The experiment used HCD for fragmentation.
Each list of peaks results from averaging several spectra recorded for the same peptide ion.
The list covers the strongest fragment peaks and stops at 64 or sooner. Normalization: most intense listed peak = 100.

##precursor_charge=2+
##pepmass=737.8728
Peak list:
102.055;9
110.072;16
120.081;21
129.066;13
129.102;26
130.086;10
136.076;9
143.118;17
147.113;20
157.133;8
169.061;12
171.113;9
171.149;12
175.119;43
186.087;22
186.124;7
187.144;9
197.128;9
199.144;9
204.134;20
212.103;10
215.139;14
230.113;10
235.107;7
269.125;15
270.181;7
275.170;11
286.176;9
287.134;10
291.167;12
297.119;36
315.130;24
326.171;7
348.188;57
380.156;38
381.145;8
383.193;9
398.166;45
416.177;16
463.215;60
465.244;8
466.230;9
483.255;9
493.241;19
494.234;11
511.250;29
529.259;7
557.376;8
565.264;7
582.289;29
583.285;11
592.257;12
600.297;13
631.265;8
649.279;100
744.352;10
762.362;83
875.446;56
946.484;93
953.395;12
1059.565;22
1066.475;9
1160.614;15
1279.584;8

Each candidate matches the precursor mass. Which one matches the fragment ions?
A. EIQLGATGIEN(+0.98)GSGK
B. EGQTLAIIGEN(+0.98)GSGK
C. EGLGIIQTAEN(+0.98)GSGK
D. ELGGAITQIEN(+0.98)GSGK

B; EGQTLAIIGEN(+0.98)GSGK.

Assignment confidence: 0.99
Annotated peaks: 102.055 a1, 129.102 y1-H2O, 130.086 y1-NH3, 143.118 int. IG-CO, 147.113 y1, 169.061 b2-H2O, 171.113 int. IG, 186.087 int. GQ, 186.124 y2-H2O, 187.144 int. TL-CO, 197.128 int. TL-H2O, 204.134 y2, 212.103 int. QT-H2O, 215.139 int. TL, 230.113 int. QT, 286.176 int. TLA, 287.134 a3, 291.167 y3, 297.119 b3-H2O, 315.130 b3, 348.188 y4, 398.166 b4-H2O, 416.177 b4, 463.215 y5, 511.250 b5-H2O, 529.259 b5, 582.289 b6-H2O, 583.285 b6-H2O isotope, 592.257 y6, 600.297 b6, 631.265 y7-H2O, 649.279 y7, 744.352 y8-H2O, 762.362 y8, 875.446 y9, 946.484 y10, 1059.565 y11, 1160.614 y12